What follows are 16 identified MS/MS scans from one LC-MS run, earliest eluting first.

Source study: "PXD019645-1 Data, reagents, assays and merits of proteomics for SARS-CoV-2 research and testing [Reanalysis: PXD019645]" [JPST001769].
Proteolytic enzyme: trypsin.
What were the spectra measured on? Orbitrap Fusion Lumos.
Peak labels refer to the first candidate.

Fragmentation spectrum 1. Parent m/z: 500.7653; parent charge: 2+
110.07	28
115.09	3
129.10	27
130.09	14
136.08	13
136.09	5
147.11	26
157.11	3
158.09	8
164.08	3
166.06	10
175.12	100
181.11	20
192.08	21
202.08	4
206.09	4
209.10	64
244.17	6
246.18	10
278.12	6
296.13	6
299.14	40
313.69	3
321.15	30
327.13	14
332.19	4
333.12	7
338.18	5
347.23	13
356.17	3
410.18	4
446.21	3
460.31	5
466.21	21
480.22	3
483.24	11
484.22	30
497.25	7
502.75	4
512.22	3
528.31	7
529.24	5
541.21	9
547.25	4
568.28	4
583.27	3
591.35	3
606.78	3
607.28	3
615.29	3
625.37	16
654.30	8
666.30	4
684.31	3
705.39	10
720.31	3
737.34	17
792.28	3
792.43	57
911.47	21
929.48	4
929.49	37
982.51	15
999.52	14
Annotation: b2+ 209.10, y7+ 792.43, y8+ 929.49, Imm-H 110.07, y1-H2O+ 129.10, y1+ 147.11, y8-H2O+ 911.47, a2+ 181.11, b7-H2O+ 737.34, y1-NH3+ 130.09, y3+ 347.23, y2+ 246.18, y6+ 705.39, b5+ 541.21, b6+ 654.30, int. SNM 333.12, b3-H2O+ 278.12, b3+ 296.13, y4+ 460.31, int. SN 202.08, b4+ 410.18, y5+ 591.35, int. SNML 446.21
Call: AHSNMLTVK
Confidence: very high, 99%
Runners-up: n/a
Monoisotopic mass: 999.5172 Da
Precursor error: -1.1 ppm
Backbone bonds with an ion: 8 of 8
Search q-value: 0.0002
Precursor neutral mass: 999.516 Da
Order taken from the database: none

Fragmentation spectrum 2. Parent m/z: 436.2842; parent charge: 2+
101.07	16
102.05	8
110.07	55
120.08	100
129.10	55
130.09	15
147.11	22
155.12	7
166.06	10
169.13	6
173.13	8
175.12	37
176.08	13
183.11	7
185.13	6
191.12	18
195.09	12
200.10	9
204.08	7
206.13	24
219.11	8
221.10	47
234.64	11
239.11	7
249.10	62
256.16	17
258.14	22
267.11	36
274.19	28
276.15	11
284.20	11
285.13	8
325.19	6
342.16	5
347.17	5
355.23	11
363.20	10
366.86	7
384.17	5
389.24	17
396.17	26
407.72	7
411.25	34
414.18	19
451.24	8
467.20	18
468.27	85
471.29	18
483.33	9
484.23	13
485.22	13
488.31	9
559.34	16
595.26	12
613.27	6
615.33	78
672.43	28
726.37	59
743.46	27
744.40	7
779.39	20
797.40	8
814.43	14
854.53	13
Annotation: y1-H2O+ 129.10, y6+ 672.43, y7+ 743.46, y2-H2O+ 258.14, y1+ 147.11, y3+ 389.24, y5+ 559.34, y1-NH3+ 130.09, y2+ 276.15, y4+ 488.31, b5+ 483.33, Imm-E 102.05, b2-NH3+ 183.11
Call: KALAVLEK
Confidence: high, 90%
Runners-up: n/a
Monoisotopic mass: 870.5539 Da
Precursor error: -0.0 ppm
Backbone bonds with an ion: 7 of 7
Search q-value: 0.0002
Precursor neutral mass: 870.554 Da
Order taken from the database: none

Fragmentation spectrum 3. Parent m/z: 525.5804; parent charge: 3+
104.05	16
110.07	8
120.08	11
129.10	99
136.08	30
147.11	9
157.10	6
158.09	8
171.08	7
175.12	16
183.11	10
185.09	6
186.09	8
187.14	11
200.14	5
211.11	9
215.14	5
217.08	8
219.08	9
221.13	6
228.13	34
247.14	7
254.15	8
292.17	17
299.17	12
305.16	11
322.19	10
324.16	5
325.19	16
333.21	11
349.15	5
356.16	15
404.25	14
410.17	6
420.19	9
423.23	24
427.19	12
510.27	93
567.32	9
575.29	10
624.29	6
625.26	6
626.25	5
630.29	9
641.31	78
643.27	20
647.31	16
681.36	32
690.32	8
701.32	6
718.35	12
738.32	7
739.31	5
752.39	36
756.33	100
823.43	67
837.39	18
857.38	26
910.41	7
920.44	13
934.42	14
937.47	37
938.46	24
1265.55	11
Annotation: y6+ 756.33, y4+ 510.27, y5+ 641.31, Imm-Y 136.08, y7+ 857.38, y3+ 423.23, b2+ 292.17, y1+ 175.12, b6+ 647.31, Imm-M 104.05, int. PSGN 356.16, b9+ 934.42, int. PSGNA 427.19, b7+ 718.35, y12-H2O+ 1265.55, Imm-F 120.08, y2-NH3+ 305.16, y2+ 322.19, b6-NH3+ 630.29, int. MS 219.08, y7-H2O++ 420.19, y1-NH3+ 158.09, int. NA 186.09, int. TD 217.08, y6-H2O+ 738.32, y8-H2O+ 910.41, int. PS-CO 157.10, int. PS 185.09, b7-NH3+ 701.32, y6-NH3+ 739.31, b6++ 324.16
Call: YKPSGNATDMSTFR
Confidence: very high, 98%
Runners-up: n/a
Monoisotopic mass: 1573.7195 Da
Precursor error: -0.1 ppm
Backbone bonds with an ion: 9 of 13
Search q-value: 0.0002
Precursor neutral mass: 1573.719 Da
Order taken from the database: Y1-K2, P3-N6

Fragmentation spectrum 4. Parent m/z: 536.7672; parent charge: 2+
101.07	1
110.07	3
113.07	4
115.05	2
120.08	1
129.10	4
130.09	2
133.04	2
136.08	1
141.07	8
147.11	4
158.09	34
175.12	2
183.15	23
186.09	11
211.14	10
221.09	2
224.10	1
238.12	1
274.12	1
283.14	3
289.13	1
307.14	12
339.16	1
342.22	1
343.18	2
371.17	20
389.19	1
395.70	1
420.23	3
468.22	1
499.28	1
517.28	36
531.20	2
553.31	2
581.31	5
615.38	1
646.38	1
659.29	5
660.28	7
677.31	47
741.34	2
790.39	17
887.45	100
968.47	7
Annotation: y7+ 887.45, y5+ 677.31, y4+ 517.28, a2+ 158.09, int. PI-CO 183.15, int. PIC[+57.0215] 371.17, y6+ 790.39, y2+ 307.14, b2+ 186.09, int. PI 211.14, y5-NH3+ 660.28, int. PIC[+57.0215]PL 581.31, y1+ 147.11, y1-H2O+ 129.10, b3+ 283.14, y3+ 420.23, Imm-C(cam) 133.04, int. PIC[+57.0215]PLC[+57.0215] 741.34, int. C[+57.0215]PLC[+57.0215] 531.20, y1-NH3+ 130.09, int. IC[+57.0215] 274.12, y2-H2O+ 289.13, y5++ 339.16, y6++ 395.70
Call: NAPIC[+57.0215]PLC[+57.0215]K
Confidence: very high, 99%
Runners-up: n/a
Monoisotopic mass: 1071.5205 Da
Precursor error: -0.6 ppm
Backbone bonds with an ion: 7 of 8
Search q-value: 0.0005
Precursor neutral mass: 1071.520 Da
Order taken from the database: N1-A2

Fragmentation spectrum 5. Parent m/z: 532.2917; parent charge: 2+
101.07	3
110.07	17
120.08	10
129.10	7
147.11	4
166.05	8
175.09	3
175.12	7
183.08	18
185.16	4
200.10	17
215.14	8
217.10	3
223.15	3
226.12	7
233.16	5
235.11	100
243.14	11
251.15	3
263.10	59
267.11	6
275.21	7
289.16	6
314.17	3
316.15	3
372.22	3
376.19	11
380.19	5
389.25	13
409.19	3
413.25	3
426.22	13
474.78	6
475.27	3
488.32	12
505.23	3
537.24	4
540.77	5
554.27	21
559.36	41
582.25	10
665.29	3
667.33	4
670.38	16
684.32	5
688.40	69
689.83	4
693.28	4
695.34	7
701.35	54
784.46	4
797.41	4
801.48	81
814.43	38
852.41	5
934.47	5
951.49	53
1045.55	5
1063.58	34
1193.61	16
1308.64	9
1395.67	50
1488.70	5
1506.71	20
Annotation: a2+ 235.11, y6+ 801.48, b2+ 263.10, parent+ 1063.58, b5-H2O+ 670.38, b3+ 376.19, Imm-F 120.08, y1+ 175.12, y2+ 289.16, y6-NH3+ 784.46
Call: FDIRRSNR
Confidence: high, 95%
Runners-up: n/a
Monoisotopic mass: 1062.5683 Da
Precursor error: +0.5 ppm
Backbone bonds with an ion: 4 of 7
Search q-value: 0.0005
Precursor neutral mass: 1062.569 Da
Order taken from the database: F1-D2, R4-S6

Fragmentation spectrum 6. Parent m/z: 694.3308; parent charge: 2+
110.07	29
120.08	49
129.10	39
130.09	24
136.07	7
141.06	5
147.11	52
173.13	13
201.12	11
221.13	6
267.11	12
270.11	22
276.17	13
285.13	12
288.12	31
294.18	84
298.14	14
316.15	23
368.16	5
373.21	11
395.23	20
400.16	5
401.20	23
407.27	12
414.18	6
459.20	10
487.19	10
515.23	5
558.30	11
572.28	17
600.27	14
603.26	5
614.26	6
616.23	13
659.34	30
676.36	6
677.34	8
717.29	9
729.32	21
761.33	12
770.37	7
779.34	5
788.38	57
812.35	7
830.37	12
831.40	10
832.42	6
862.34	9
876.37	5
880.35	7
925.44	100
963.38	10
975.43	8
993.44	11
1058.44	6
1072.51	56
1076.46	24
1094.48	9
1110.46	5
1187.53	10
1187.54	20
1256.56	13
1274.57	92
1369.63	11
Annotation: y7+ 925.44, y10+ 1274.57, y2+ 294.18, y6+ 788.38, y8+ 1072.51, y1+ 147.11, Imm-F 120.08, y1-H2O+ 129.10, y5+ 659.34, Imm-H 110.07, y1-NH3+ 130.09, b9-H2O+ 1076.46, b3+ 316.15, b6+ 729.32, y3+ 395.23, y9+ 1187.54, a5+ 572.28, b5+ 600.27, b3-H2O+ 298.14, y10-H2O+ 1256.56, y2-H2O+ 276.17, a2+ 173.13, int. HE 267.11, b7+ 830.37, int. FH 285.13, b8+ 993.44, b2+ 201.12, y4+ 558.30, int. SDFH 487.19, b9+ 1094.48, b8-H2O+ 975.43, y6-H2O+ 770.37, Imm-Y 136.07, int. FHE 414.18, int. DFH 400.16, int. FHET 515.23, int. HET 368.16
Call: ISDFHETYTFK
Confidence: very high, 99%
Runners-up: n/a
Monoisotopic mass: 1386.6456 Da
Precursor error: +1.1 ppm
Backbone bonds with an ion: 10 of 10
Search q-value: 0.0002
Precursor neutral mass: 1386.647 Da
Order taken from the database: none

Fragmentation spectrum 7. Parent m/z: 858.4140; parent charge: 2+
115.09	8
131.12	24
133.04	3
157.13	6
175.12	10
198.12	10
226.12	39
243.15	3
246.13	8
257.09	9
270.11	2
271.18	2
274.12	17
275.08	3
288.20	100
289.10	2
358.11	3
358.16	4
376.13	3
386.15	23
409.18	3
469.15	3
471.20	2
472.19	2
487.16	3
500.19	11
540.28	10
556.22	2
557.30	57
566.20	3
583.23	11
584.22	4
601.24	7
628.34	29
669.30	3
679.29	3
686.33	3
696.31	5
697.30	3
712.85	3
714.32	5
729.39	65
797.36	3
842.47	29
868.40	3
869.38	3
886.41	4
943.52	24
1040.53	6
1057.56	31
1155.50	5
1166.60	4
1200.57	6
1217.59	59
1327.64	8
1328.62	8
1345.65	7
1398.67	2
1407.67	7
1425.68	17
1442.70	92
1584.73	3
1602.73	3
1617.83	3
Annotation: y2+ 288.20, y13+ 1442.70, y7+ 729.39, y11+ 1217.59, y5+ 557.30, int. PQ 226.12, y10+ 1057.56, y8+ 842.47, y6+ 628.34, y9+ 943.52, int. C[+57.0215]PQ 386.15, y13-NH3+ 1425.68, b2+ 274.12, int. PQC[+57.0215]N 500.19, y5-NH3+ 540.28, y1+ 175.12, int. PQ-CO 198.12, a2+ 246.13, y12-H2O+ 1327.64, y12-NH3+ 1328.62, int. PQC[+57.0215]NT 601.24, y12+ 1345.65, y11-NH3+ 1200.57, y10-NH3+ 1040.53, int. PQC[+57.0215]NTI 714.32, y14+ 1602.73, y13-H2O++ 712.85, y14-H2O+ 1584.73, Imm-C(cam) 133.04, int. C[+57.0215]N 275.08, int. C[+57.0215]NT 376.13, int. PGD 270.11, y2-NH3+ 271.18, int. QC[+57.0215] 289.10
Call: LC[+57.0215]PQC[+57.0215]NTITAPGDLR
Confidence: very high, 99%
Runners-up: n/a
Monoisotopic mass: 1714.8131 Da
Precursor error: +0.2 ppm
Backbone bonds with an ion: 12 of 14
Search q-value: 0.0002
Precursor neutral mass: 1714.813 Da
Order taken from the database: P11-D13

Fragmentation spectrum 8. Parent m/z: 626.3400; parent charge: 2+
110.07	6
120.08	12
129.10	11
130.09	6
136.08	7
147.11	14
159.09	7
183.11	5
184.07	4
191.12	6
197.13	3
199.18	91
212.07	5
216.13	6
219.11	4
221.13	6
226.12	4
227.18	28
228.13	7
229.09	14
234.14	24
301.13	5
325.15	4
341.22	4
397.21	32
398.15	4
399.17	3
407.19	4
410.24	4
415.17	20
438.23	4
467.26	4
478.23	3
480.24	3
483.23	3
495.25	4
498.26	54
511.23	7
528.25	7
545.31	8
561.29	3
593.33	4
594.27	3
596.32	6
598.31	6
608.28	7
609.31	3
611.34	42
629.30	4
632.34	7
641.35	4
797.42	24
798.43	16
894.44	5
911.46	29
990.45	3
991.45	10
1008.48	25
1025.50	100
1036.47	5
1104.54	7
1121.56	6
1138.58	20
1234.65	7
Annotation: y8+ 1025.50, a2+ 199.18, y4+ 498.26, y5+ 611.34, y3+ 397.21, y7+ 911.46, b2+ 227.18, y8-NH3+ 1008.48, y2+ 234.14, y6+ 797.42, int. NNW 415.17, y9+ 1138.58, y1+ 147.11, int. NN 229.09, y1-H2O+ 129.10, int. LN 228.13, Imm-W 159.09, int. LNNW 528.25, Imm-Y 136.08, y9-NH3+ 1121.56, y1-NH3+ 130.09, y2-H2O+ 216.13, int. NW 301.13, y7-NH3+ 894.44, b3+ 341.22, y5-H2O+ 593.33, b5+ 641.35, b4-NH3+ 438.23, y4-H2O+ 480.24, y9-NH3++ 561.29
Call: LLNNWLTYSK
Confidence: very high, 99%
Runners-up: n/a
Monoisotopic mass: 1250.6659 Da
Precursor error: -0.4 ppm
Backbone bonds with an ion: 9 of 9
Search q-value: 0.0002
Precursor neutral mass: 1250.665 Da
Order taken from the database: none

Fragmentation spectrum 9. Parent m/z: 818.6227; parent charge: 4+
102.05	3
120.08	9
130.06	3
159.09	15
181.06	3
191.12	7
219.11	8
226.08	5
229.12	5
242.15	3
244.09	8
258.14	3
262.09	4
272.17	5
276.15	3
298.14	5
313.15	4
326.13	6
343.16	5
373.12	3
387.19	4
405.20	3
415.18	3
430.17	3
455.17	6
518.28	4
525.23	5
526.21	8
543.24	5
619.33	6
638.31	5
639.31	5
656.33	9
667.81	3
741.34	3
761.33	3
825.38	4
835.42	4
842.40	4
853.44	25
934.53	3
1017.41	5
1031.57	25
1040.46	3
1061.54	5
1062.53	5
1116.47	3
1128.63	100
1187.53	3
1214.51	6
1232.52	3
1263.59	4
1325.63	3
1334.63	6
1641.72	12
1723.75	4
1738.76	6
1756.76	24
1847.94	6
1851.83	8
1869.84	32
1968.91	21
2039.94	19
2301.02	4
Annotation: y16+ 1869.84, y7+ 853.44, y15+ 1756.76, y17+ 1968.91, y18+ 2039.94, Imm-W 159.09, y14+ 1641.72, Imm-F 120.08, b6+ 656.33, int. FA 219.11, b2+ 244.09, b5-NH3+ 526.21, y16-H2O+ 1851.83, int. FA-CO 191.12, y12+ 1334.63, y15-H2O+ 1738.76, y5+ 619.33, b10-H2O+ 1214.51, b3-NH3+ 326.13, b4-NH3+ 455.17, y9+ 1061.54, b5-H2O+ 525.23, b6-NH3+ 639.31, b6-H2O+ 638.31, b3+ 343.16, int. VE 229.12, b2-H2O+ 226.08, b5+ 543.24, b7-NH3+ 825.38, b7+ 842.40, y11+ 1263.59, int. NM[+15.9949] 262.09, y4+ 518.28, y7-H2O+ 835.42, y20+ 2301.02, y3-H2O+ 387.19, y2+ 276.15, y12++ 667.81, b10+ 1232.52, int. WEN 430.17, y2-H2O+ 258.14, y3+ 405.20, Imm-E 102.05
Call: QDVEALWENM[+15.9949]AVIDC[+57.0215]FASDHAPHTLEEK
Confidence: very high, 99%
Runners-up: n/a
Monoisotopic mass: 3270.4598 Da
Precursor error: +0.6 ppm
Backbone bonds with an ion: 19 of 27
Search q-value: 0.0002
Precursor neutral mass: 3270.462 Da
Order taken from the database: Q1-D2, E4-A5, N9-M10, C15-F16, S18-D19, H20-A21, P22-H23, E27-K28

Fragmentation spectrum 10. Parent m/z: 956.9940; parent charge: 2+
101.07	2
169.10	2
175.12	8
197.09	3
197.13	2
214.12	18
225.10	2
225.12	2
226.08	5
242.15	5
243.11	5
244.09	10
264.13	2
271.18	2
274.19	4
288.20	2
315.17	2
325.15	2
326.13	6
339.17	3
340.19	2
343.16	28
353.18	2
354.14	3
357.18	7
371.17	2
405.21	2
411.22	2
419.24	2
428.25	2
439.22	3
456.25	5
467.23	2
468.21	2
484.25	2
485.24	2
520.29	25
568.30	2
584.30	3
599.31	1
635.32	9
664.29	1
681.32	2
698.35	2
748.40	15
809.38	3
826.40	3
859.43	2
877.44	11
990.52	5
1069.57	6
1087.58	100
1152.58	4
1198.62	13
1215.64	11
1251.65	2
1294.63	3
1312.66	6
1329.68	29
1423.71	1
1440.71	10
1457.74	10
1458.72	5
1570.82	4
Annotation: y9+ 1087.58, y11+ 1329.68, b3+ 343.16, y4+ 520.29, b2+ 214.12, y6+ 748.40, y10-NH3+ 1198.62, y10+ 1215.64, y7+ 877.44, y12-NH3+ 1440.71, int. NE 244.09, y12+ 1457.74, y5+ 635.32, y1+ 175.12, int. NEL 357.18, y9-H2O+ 1069.57, y11-NH3+ 1312.66, b3-NH3+ 326.13, y8+ 990.52, b4+ 456.25, int. NE-H2O 226.08, int. QN 243.11, int. LQ 242.15, y13+ 1570.82, b7+ 826.40, b7-NH3+ 809.38, b4-NH3+ 439.22, b2-NH3+ 197.09, int. NEL-H2O 339.17, b5+ 584.30, y3+ 419.24, y2+ 288.20, int. QNQ 371.17, b3-H2O+ 325.15, Imm-Q 101.07, y7-H2O+ 859.43, b6+ 698.35, a3+ 315.17, y2-NH3+ 271.18, b6-NH3+ 681.32, int. LQNQ 484.25, int. PLELD 568.30, a4+ 428.25
Call: VNELQNQPLELDTMLR
Confidence: very high, 99%
Runners-up: n/a
Monoisotopic mass: 1911.9724 Da
Precursor error: +0.5 ppm
Backbone bonds with an ion: 14 of 15
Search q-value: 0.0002
Precursor neutral mass: 1911.973 Da
Order taken from the database: V1-N2

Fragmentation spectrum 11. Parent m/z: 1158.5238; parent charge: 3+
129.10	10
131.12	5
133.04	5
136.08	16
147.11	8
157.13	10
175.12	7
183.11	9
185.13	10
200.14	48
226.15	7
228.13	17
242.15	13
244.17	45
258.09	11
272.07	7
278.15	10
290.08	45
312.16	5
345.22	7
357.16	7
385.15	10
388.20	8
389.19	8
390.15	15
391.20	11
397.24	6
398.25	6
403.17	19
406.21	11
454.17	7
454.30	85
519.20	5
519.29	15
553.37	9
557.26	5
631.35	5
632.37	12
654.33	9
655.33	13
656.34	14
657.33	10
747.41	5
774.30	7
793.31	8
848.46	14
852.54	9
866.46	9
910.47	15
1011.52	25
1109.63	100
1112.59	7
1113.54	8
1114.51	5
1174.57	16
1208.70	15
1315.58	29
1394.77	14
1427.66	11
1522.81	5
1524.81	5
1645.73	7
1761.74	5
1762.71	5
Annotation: a2+ 200.14, y8+ 1011.52, b2+ 228.13, Imm-Y 136.08, y9+ 1174.57, y4+ 519.29, y7+ 848.46, y5+ 632.37, y3+ 406.21, b3+ 391.20, y2+ 278.15, y1-H2O+ 129.10, y1+ 147.11, y3-NH3+ 389.19, y3-H2O+ 388.20, y6+ 747.41
Call: NLYDSM[+15.9949]ESKPSVDSGTLEDNTYYTDLLQMK
Confidence: high, 90%
Runners-up: n/a
Monoisotopic mass: 3472.5538 Da
Precursor error: -1.2 ppm
Backbone bonds with an ion: 11 of 29
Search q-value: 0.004
Precursor neutral mass: 3472.550 Da
Order taken from the database: N1-L2, D4-T21

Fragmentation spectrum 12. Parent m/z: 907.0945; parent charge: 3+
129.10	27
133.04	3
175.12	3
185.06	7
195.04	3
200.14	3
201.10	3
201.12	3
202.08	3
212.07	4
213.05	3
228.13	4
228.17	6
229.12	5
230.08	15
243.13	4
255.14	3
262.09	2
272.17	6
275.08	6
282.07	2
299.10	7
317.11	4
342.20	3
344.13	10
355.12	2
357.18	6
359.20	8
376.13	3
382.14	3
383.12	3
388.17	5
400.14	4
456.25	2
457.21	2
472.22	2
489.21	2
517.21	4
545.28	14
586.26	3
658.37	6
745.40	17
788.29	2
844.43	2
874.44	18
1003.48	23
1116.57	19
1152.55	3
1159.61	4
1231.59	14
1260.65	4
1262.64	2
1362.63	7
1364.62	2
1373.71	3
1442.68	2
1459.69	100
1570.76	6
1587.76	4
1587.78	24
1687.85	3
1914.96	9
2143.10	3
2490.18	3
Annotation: y12+ 1459.69, y13+ 1587.78, y8+ 1003.48, y9+ 1116.57, y7+ 874.44, y6+ 745.40, b2+ 230.08, y4+ 545.28, y10+ 1231.59, int. PMD 344.13, y16+ 1914.96, y3+ 359.20, b3-H2O+ 299.10, y11+ 1362.63, int. C[+57.0215]N 275.08, y13-NH3+ 1570.76, y5+ 658.37, int. VK 228.17, y2+ 272.17, int. NIE 357.18, int. C[+57.0215]NI 388.17, int. EV 229.12, b2-H2O+ 212.07, int. NI 228.13, b4-H2O+ 400.14, int. IE 243.13, b3+ 317.11, int. C[+57.0215]NIE 517.21, a2+ 202.08, b2-NH3+ 213.05, int. IEV 342.20, y2-NH3+ 255.14, Imm-C(cam) 133.04, int. SI 201.12, y21+ 2490.18, int. NI-CO 200.14, y1+ 175.12, int. TC[+57.0215]N 376.13, int. NIEV 456.25, b7-NH3+ 788.29, int. TC[+57.0215]NI 489.21, int. TC[+57.0215] 262.09, int. PMDI 457.21, int. KPMD 472.22
Call: DNSTC[+57.0215]NIEVVKPMDIEESIWSPR
Confidence: very high, 99%
Runners-up: n/a
Monoisotopic mass: 2718.2629 Da
Precursor error: -0.5 ppm
Backbone bonds with an ion: 16 of 22
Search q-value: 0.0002
Precursor neutral mass: 2718.262 Da
Order taken from the database: D1-N2, T4-I7, E8-V10

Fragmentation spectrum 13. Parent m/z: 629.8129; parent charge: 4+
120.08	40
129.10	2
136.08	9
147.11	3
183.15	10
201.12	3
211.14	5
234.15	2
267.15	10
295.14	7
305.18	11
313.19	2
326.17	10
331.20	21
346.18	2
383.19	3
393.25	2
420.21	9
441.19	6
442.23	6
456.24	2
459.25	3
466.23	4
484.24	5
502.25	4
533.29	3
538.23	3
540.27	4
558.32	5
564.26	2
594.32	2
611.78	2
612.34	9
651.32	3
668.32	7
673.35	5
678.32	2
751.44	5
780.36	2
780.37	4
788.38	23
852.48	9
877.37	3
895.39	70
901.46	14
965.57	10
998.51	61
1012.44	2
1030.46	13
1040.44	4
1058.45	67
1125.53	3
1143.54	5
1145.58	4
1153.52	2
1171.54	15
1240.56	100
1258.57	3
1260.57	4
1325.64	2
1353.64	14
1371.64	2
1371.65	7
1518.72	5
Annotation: b10-H2O+ 1240.56, b7+ 895.39, b8+ 1058.45, y9+ 998.51, Imm-F 120.08, y7+ 788.38, y3+ 331.20, b9+ 1171.54, b11-H2O+ 1353.64, y8+ 901.46, a8+ 1030.46, int. PL-CO 183.15, int. PLD 326.17, Imm-Y 136.08, int. PLDDVQ 668.32, b11+ 1371.65, y4-NH3+ 442.23, y6+ 673.35, a9+ 1143.54, int. PL 211.14, b12+ 1518.72, y5+ 558.32, b8-H2O+ 1040.44, y10+ 1145.58, int. PLDDV 540.27, b5+ 651.32, y1+ 147.11, y4+ 459.25, b10+ 1258.57, b7-H2O+ 877.37, b4+ 538.23, int. IS 201.12, y2+ 234.15, y1-H2O+ 129.10, b6+ 780.36, b9-H2O+ 1153.52, y3-H2O+ 313.19
Call: HREDIEDYISLFPLDDVQPSK
Confidence: very high, 99%
Runners-up: n/a
Monoisotopic mass: 2515.2231 Da
Precursor error: -0.2 ppm
Backbone bonds with an ion: 17 of 20
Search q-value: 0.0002
Precursor neutral mass: 2515.222 Da
Order taken from the database: H1-D4

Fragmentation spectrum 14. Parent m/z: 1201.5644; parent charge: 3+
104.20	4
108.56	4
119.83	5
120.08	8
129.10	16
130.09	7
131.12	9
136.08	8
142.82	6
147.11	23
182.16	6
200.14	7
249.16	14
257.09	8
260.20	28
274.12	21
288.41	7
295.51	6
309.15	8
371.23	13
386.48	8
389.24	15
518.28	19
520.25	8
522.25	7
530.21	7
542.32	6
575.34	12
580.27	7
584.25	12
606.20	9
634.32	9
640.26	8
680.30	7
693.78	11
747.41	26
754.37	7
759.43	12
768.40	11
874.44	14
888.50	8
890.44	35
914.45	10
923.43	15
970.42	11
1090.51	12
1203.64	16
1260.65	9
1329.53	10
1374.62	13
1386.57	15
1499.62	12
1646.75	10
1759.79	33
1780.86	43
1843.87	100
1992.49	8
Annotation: y16+ 1843.87, b15+ 1759.79, y2+ 260.20, y1+ 147.11, b2+ 274.12, y4+ 518.28, y1-H2O+ 129.10, b12+ 1386.57, y3+ 389.24, y7+ 874.44, y3-H2O+ 371.23, y6+ 759.43, b13+ 1499.62, y9+ 1090.51, int. PPNM[+15.9949]Q 584.25, b12++ 693.78, b11+ 1329.53, b14+ 1646.75, y11+ 1260.65, Imm-F 120.08, int. PPN 309.15, y1-NH3+ 130.09
Call: LC[+57.0215]SEMEELAEHGIFLPPNM[+15.9949]QGLTDDQIEELK
Confidence: high, 90%
Runners-up: n/a
Monoisotopic mass: 3601.6626 Da
Precursor error: +2.4 ppm
Backbone bonds with an ion: 14 of 30
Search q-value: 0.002
Precursor neutral mass: 3601.671 Da
Order taken from the database: L1-C2, S3-H11, P16-Q20, G21-L22, T23-D24, Q26-I27

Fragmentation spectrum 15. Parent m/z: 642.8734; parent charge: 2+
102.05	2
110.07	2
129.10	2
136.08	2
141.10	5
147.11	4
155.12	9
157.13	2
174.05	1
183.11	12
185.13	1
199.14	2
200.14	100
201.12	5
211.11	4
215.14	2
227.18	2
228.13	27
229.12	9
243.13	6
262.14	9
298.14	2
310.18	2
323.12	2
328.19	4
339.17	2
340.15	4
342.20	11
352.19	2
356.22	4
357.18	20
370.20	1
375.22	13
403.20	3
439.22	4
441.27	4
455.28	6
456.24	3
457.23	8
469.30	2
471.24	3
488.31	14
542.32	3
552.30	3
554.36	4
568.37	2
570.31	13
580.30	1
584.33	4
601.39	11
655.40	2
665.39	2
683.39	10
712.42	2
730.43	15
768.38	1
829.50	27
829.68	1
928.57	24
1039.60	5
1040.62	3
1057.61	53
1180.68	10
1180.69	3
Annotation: a2+ 200.14, y9+ 1057.61, y7+ 829.50, b2+ 228.13, y8+ 928.57, b3+ 357.18, y6+ 730.43, y4+ 488.31, y3+ 375.22, int. IEV 342.20, y5+ 601.39, int. EV 229.12, y2+ 262.14, int. EVVE 457.23, int. IE 243.13, int. VELL 455.28, y9-H2O+ 1039.60, int. EV-CO 201.12, int. IEVV 441.27, int. EVV 328.19, b3-NH3+ 340.15, y1+ 147.11, b4-NH3+ 439.22, int. ELL 356.22, b2-NH3+ 211.11, b4+ 456.24, y1-H2O+ 129.10, int. EVV-H2O 310.18, y6-H2O+ 712.42, Imm-E 102.05, int. LL 227.18, int. VV 199.14, b3-H2O+ 339.17, int. IE-CO 215.14
Call: NIEVVELLLDK
Confidence: very high, 99%
Runners-up: n/a
Monoisotopic mass: 1283.7337 Da
Precursor error: -1.1 ppm
Backbone bonds with an ion: 9 of 10
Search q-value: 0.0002
Precursor neutral mass: 1283.732 Da
Order taken from the database: N1-I2

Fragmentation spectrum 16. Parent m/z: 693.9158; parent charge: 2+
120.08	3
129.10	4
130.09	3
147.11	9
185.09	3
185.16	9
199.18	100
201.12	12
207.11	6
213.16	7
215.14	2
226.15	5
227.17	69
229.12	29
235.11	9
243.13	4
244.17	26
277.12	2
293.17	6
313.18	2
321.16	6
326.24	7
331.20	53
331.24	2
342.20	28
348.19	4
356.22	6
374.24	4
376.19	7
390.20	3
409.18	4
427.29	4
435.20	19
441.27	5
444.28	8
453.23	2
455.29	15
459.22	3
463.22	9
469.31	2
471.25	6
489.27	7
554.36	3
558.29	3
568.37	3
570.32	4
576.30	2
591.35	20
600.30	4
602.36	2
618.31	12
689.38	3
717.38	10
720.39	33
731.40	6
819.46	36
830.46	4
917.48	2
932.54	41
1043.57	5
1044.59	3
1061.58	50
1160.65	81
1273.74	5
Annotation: a2+ 199.18, y10+ 1160.65, b2+ 227.17, y3+ 331.20, y9+ 1061.58, y8+ 932.54, y7+ 819.46, y6+ 720.39, int. VE 229.12, int. IVE 342.20, y2+ 244.17, y5+ 591.35, b4+ 455.29, int. IS 201.12, y1+ 147.11, int. IV-CO 185.16, y4+ 444.28, b3+ 326.24, int. IV 213.16, int. LVEF 489.27, int. VEF 376.19, int. ELVE 471.25, int. VELV 441.27, y9-H2O+ 1043.57, y2-H2O+ 226.15, y11+ 1273.74, int. EL 243.13, a4+ 427.29, int. FIS 348.19, y1-H2O+ 129.10, int. SP 185.09, b5+ 568.37, int. EFI 390.20, y1-NH3+ 130.09, Imm-F 120.08, int. EF 277.12, y3-H2O+ 313.18, int. EL-CO 215.14
Call: IIVELVEFISPK
Confidence: very high, 99%
Runners-up: n/a
Monoisotopic mass: 1385.8170 Da
Precursor error: +0.0 ppm
Backbone bonds with an ion: 11 of 11
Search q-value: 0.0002
Precursor neutral mass: 1385.817 Da
Order taken from the database: none